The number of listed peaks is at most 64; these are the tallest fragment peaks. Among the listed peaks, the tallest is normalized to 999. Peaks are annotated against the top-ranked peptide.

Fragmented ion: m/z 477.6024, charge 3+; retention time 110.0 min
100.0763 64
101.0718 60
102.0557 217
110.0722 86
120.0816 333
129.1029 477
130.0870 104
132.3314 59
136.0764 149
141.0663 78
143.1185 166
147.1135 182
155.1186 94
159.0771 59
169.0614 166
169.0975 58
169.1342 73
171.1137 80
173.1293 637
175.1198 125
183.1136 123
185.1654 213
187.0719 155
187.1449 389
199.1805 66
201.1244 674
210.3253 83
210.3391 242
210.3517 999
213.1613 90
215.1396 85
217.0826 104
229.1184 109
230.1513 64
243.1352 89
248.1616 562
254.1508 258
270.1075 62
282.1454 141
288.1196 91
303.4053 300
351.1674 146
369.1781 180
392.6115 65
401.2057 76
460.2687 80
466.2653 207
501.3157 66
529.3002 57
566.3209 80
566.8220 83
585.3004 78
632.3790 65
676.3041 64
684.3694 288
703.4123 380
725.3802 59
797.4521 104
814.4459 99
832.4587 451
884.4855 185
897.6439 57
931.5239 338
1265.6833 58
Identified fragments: 248.1616 = y2, 129.1029 = y1-H2O, 832.4587 = y7, 703.4123 = y6, 931.5239 = y8, 102.0557 = a1, 466.2653 = y8^2, 147.1135 = y1, 369.1781 = b4-H2O, 169.0614 = b2-H2O, 187.0719 = b2, 282.1454 = b3-H2O, 130.0870 = y1-NH3, 814.4459 = y7-H2O, 566.8220 = y10^2 isotope, 566.3209 = y10^2, 632.3790 = y5, 230.1513 = y2-H2O, 159.0771 = a2
Proposed peptide: EGISIVEALRDTK
Chance of being right: 99%
Other candidates: nothing close
Modified residues: none; Chemical formula: C61H107N17O22; Mass error: +5.4 ppm; Intensity explained: 35%; Bonds covered: 8 of 12; Order not fixed by the main ion series: E1-G2, S4-I5, L9-D11

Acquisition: Sampled organism(s): Drosophila melanogaster. Protease used: trypsin. These are HCD spectra.